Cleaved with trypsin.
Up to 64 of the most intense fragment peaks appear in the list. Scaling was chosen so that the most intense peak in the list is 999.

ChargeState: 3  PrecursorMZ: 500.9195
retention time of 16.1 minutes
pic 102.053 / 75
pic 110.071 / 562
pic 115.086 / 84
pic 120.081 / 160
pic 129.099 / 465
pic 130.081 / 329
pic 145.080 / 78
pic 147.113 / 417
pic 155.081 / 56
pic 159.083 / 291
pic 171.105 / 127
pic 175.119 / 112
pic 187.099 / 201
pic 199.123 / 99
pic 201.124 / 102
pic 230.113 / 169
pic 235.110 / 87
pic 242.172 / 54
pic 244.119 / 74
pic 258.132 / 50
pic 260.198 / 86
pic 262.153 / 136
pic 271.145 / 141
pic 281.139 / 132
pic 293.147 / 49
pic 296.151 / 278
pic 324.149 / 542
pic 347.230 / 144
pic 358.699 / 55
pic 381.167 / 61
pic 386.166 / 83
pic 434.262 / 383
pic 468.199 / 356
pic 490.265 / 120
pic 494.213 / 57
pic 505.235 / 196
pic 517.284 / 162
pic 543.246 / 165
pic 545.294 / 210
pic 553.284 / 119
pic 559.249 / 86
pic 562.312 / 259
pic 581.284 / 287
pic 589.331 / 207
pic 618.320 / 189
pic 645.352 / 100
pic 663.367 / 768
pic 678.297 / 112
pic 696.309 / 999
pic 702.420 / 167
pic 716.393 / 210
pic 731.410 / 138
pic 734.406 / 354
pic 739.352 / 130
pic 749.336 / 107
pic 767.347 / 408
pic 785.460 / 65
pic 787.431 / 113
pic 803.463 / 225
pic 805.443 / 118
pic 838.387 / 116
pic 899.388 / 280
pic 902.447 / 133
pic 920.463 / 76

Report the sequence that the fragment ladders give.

The uncharged mass of the precursor at m/z 500.9195 (3+) is 1499.737 Da.

From the C-terminus, the y series, with water plus one proton (19.018) as its origin:
y1 147.113: +128.095 = K
y2 260.198: +113.085 = L/I
y3 347.230: +87.032 = S
y4 434.262: +87.032 = S
y6 663.367: +229.105 = a gap that fits Q + T (order open)
y7 734.406: +71.039 = A
y8 805.443: +71.037 = A
y9 920.463: +115.020 = D
How far from the last y ion to MH+? 580.28 = a gap that this step does not resolve

For the b series, read from the N-terminus and start from a proton (1.007):
b2 324.149: +323.142 = a gap that fits H + W (order open)
b3 381.167: +57.018 = G
b4 468.199: +87.032 = S
b5 581.284: +113.085 = L/I
b6 696.309: +115.025 = D
b7 767.347: +71.038 = A
b8 838.387: +71.040 = A

These steps get as far as [323.142 Da]GSLDAA[229.105 Da]SSLK, leaving the gaps open. Leu and Ile weigh the same, so both are written L.

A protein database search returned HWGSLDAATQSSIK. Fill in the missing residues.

323.142 = HW (calculated 323.138)
229.105 = TQ (calculated 229.106)
Whole peptide: calculated 1499.737 Da, measured 1499.737.

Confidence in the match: almost certain, 99%
Explained peaks: 110.071 (imm H) | 147.113 (y1) | 201.124 (int(SL)) | 230.113 (int(TQ)) | 260.198 (y2) | 296.151 (a2) | 324.149 (b2) | 347.230 (y3) | 358.699 (y7-H2O(2+)) | 381.167 (b3) | 434.262 (y4) | 468.199 (b4) | 517.284 (y10(2+)) | 545.294 (y5-NH3) | 581.284 (b5) | 645.352 (y6-H2O) | 663.367 (y6) | 678.297 (b6-H2O) | 696.309 (b6) | 716.393 (y7-H2O) | 734.406 (y7) | 739.352 (a7) | 749.336 (b7-H2O) | 767.347 (b7) | 787.431 (y8-H2O) | 805.443 (y8) | 838.387 (b8) | 920.463 (y9)